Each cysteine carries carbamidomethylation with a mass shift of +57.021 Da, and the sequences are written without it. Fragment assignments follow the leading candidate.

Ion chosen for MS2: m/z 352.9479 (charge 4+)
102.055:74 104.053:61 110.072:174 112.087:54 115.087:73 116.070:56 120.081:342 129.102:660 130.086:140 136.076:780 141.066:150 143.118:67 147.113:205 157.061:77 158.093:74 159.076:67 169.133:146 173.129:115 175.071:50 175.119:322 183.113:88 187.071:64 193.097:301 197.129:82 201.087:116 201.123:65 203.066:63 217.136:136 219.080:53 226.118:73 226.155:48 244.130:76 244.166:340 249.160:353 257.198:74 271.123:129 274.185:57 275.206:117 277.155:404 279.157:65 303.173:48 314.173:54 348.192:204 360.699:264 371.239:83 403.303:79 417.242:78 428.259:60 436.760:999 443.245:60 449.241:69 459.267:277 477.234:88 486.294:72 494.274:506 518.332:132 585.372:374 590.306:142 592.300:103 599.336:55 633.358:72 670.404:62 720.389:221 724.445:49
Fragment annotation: y1 +K = 147.11, y2 +K = 275.21, y3 +K = 403.30, y4 +D = 518.33, y5 +D = 633.36, y6 +S = 720.39, y6++ = 360.70, y7++ +L = 417.24, b2 +YL = 277.16, b3 +A = 348.19, b4 +E = 477.23, y1-H2O = 129.10, y1-NH3 = 130.09, y2-H2O = 257.20, a2 = 249.16, a4 = 449.24, internal-LAE = 314.17, immonium E = 102.06, immonium Y = 136.08
First choice: YLAEVLSDDKKK
Confidence: confident
Calculated mass: 1407.7609 Da
Matched intensity: 39%
Bond coverage: 10 of 11
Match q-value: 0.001
Measured neutral mass: 1407.762 Da
Residues whose order the peaks leave open: Y1-L2

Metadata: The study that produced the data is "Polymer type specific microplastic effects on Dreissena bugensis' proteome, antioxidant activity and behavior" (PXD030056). This sample is of Dreissena rostriformis bugensis origin. Sample details: material: digestive gland. Protein digestion was performed with trypsin. Note that the instrument was Q Exactive HF-X.